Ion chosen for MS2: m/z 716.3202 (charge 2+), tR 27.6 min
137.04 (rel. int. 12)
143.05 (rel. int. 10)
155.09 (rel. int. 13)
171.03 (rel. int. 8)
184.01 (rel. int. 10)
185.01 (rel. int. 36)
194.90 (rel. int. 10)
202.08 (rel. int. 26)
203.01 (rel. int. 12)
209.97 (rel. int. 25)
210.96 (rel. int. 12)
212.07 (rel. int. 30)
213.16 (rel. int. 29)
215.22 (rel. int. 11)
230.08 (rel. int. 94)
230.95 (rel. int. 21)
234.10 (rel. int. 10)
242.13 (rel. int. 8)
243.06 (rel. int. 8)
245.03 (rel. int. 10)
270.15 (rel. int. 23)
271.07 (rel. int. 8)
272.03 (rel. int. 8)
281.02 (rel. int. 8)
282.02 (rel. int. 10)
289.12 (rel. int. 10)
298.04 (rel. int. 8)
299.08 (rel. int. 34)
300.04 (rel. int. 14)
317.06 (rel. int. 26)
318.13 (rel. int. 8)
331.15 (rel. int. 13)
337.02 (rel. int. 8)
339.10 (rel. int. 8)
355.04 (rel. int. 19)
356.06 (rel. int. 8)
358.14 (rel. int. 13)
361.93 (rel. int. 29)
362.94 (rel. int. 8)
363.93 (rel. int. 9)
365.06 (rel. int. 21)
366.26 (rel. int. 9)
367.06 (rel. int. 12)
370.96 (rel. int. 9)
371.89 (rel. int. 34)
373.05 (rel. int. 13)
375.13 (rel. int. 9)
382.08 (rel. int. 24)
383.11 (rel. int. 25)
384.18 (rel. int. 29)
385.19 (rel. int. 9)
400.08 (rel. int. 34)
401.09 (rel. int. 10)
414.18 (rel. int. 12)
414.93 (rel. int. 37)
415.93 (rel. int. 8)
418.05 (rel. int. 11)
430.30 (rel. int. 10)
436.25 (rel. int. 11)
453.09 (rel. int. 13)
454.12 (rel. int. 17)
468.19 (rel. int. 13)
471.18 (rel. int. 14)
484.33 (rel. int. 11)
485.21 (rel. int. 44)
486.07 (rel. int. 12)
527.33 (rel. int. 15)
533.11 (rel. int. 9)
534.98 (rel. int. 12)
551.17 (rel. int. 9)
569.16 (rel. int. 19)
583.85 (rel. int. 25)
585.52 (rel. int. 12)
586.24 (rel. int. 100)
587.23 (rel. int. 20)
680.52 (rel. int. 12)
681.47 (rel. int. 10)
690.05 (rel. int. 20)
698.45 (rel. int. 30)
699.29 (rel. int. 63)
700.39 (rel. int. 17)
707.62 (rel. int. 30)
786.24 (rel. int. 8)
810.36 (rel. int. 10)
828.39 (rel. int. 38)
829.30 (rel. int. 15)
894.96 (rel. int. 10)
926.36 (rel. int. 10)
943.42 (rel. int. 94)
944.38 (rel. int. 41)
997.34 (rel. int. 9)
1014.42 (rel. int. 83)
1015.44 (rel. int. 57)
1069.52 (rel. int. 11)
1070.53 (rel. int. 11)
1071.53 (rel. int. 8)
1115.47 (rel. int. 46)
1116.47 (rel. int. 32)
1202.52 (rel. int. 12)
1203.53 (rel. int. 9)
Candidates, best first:
#1 DNSTADELTTNDK(+8.01) (0.99)
Molecular formula: C49[13C]6H90N14[15N]2O28 | Theoretical neutral mass: 1430.6252 Da | Precursor error: +0.4 ppm | Share of listed intensity explained: 55% | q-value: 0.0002 | Protein match: Ribosomal RNA-processing protein 1 (RRP1, P35178) | Protein positions: 81-93 | Measured neutral mass: 1430.626 Da | Order taken from the database: D1-N2
Marked peaks:
m/z 586.24: y5
m/z 230.08: b2
m/z 943.42: y8
m/z 1014.42: y9
m/z 699.29: y6
m/z 1015.44: y9 M+1
m/z 1115.47: y10
m/z 485.21: y4
m/z 944.38: y8 M+1
m/z 828.39: y7
m/z 414.93: y7²⁺
m/z 299.08: b3-H2O
m/z 400.08: b4-H2O
m/z 1116.47: y10 M+1
m/z 212.07: b2-H2O
m/z 384.18: y3
m/z 202.08: a2
m/z 317.06: b3
m/z 270.15: y2
m/z 587.23: y5 M+1
m/z 700.39: y6 M+1
m/z 471.18: b5-H2O
m/z 468.19: y4-NH3
m/z 155.09: y1
m/z 486.07: y4 M+1
m/z 1202.52: y11
m/z 137.04: y1-H2O
m/z 418.05: b4
m/z 926.36: y8-NH3
m/z 810.36: y7-H2O
m/z 289.12: a3
m/z 1203.53: y11 M+1
m/z 385.19: y3 M+1

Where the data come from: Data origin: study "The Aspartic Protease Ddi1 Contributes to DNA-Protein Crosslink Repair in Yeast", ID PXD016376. Sample: Saccharomyces cerevisiae. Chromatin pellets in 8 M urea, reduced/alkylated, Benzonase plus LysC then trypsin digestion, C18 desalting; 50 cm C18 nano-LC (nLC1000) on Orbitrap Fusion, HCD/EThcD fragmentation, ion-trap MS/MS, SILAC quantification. The sample: material: chromatin fraction. Proteolysis was carried out with trypsin. Instrument used: Orbitrap Fusion. Fragmentation used: HCD. Fragment m/z values are accurate only to about 0.5.